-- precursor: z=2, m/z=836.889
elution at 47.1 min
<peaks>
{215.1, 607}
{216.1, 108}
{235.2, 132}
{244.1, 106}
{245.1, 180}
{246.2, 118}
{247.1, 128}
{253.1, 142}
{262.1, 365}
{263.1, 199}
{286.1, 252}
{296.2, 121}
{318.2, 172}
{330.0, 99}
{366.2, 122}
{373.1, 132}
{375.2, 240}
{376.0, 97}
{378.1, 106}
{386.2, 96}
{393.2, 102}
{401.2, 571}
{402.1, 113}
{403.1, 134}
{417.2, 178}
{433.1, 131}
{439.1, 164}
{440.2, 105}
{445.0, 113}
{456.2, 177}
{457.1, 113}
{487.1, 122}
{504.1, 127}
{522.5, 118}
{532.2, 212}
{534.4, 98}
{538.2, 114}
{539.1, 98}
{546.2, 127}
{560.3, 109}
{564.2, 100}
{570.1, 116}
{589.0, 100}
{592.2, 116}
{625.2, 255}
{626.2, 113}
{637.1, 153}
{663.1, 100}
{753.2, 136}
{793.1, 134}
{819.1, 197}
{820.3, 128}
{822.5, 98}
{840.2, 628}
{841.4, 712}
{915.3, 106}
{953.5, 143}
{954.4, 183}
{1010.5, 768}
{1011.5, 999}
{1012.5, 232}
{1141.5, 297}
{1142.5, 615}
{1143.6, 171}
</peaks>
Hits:
1. DVADMMGISQSYISR (99%)
PTMs: none
Formula: C69H113N19O25S2
Calculated monoisotopic mass: 1671.7596 Da
Explained intensity: 41%
Bonds covered: 12 of 14
Source protein: RNA polymerase sigma-E factor (sigE, P06222)
Protein's organism: Bacillus subtilis
Observed mass: 1671.763 Da
Interpreted peaks:
262.1: y2 +SR
375.2: y3 +I
538.2: y4 +Y
625.2: y5 +S
753.2: y6 +Q
840.2: y7 +S
953.5: y8 +I
1010.5: y9 +G
1141.5: y10 +M
215.1: b2 +DV
286.1: b3 +A
401.2: b4 +D
532.2: b5 +M
663.1: b6 +M
244.1: y2-H2O
245.1: y2-NH3
373.1: a4
402.1: b4 13C
626.2: y5 13C

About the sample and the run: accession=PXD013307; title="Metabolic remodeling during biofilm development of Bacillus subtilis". Taxonomy: Bacillus subtilis subsp. subtilis NCIB 3610 = ATCC 6051 = DSM 10. Conditions of this sample: strain: NCIB 3610; material: pellicle biofilm cells; time: 28 h. Cleaved with trypsin. These are HCD spectra. MS2 resolution: low (0.5 m/z tolerance).